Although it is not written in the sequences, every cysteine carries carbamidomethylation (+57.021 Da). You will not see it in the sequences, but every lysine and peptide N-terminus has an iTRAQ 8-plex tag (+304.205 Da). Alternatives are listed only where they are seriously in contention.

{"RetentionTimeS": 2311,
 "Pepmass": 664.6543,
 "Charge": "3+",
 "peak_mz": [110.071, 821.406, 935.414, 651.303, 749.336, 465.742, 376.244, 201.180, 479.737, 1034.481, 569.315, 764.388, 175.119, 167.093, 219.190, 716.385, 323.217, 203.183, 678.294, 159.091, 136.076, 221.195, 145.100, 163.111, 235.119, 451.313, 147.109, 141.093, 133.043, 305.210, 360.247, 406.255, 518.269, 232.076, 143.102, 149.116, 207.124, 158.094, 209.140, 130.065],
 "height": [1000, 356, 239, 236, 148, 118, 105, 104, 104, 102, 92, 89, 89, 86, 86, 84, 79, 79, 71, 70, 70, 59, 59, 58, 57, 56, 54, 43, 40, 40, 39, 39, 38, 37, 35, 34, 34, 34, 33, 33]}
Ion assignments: 175.119 = y1 +R, 518.269 = y5, 678.294 = y6 +C, 749.336 = y7 +A, 935.414 = y8 +W, 1034.481 = y9 +V, 376.244 = b1 +A, 651.303 = b3 +CD, 764.388 = b4 +L, 821.406 = b5 +G, 479.737 = b6²⁺ +H, 158.094 = y1-NH3, 232.076 = internal AC, 110.071 = immonium H, 133.043 = immonium C(cam), 159.091 = immonium W, 305.210 = intact tag
Best hit: ACDLGHVWACANASR
Est. probability: 99%
Precursor mass error: +0.1 ppm | Explained intensity: 66% | Observed mass: 1990.941 Da | Stretches of unproven order: C2-D3, A11-S14

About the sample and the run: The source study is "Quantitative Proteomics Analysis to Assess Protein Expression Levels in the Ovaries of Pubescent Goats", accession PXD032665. Derived from Capra hircus. Conditions of this sample: strain: Anhui white goat; material: ovary; itraq mix: prepubertal and pubertal ovaries. Proteins were digested with trypsin. Instrument of acquisition: Q Exactive HF.